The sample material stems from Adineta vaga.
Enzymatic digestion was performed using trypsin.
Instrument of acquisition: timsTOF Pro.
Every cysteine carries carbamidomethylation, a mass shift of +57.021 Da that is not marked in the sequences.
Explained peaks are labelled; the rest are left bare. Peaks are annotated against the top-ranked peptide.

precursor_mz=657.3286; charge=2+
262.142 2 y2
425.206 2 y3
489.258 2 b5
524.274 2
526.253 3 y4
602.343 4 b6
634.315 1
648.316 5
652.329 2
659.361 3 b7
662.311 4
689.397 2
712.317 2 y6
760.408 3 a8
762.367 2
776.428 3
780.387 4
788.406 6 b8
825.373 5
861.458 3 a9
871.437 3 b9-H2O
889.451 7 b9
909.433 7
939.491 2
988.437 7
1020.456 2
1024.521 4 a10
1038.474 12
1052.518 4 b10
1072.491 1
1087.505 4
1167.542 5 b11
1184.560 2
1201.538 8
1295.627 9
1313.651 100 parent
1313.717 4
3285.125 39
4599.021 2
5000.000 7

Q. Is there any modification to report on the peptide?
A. Negative.

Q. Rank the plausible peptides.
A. RGAFGLGETYDK
Assignment confidence: 0.99